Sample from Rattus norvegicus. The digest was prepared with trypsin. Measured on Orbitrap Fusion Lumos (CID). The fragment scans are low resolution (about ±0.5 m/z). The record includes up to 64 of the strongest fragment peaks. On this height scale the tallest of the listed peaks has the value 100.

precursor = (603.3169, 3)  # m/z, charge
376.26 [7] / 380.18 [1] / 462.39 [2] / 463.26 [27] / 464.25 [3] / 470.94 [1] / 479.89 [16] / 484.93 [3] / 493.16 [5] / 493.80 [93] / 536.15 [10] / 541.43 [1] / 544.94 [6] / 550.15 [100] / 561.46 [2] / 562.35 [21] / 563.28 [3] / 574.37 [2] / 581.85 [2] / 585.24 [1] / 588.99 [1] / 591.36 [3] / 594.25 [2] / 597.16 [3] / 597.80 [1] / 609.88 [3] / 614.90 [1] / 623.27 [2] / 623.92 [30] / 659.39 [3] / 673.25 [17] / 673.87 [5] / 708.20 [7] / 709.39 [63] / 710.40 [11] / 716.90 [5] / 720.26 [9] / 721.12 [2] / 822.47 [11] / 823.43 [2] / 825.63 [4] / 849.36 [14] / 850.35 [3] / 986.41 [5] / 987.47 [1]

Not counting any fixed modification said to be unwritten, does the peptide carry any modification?
Yes, a TMT 6/10/11-plex tag on the N-terminus, carbamidomethylation on C1 and a TMT 6/10/11-plex tag on K11.

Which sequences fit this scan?
1) [TMT6plex]-C[Carbamidomethyl]NSEEHIFVSK[TMT6plex] | 0.99

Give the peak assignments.
  376.26 y1
  463.26 y2
  464.25 y2 isotope
  493.80 b6++
  544.94 y7++
  550.15 b7++
  562.35 y3
  591.36 b3
  623.92 b8++
  673.25 b9++
  709.39 y4
  710.40 y4 isotope
  716.90 b10++
  720.26 b4
  721.12 b4 isotope
  822.47 y5
  823.43 y5 isotope
  849.36 b5
  850.35 b5 isotope
  986.41 b6
  987.47 b6 isotope

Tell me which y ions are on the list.
y1, y2, y3, y4, y5 and y7.

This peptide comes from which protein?
Lysosome-associated membrane glycoprotein 1 (Lamp1, P14562), residues 328 to 338.

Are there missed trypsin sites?
None present.

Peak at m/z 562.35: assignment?
m/z: 562.35 | Ion: y3 | Description: the last 3 residues (VSK), charge 1+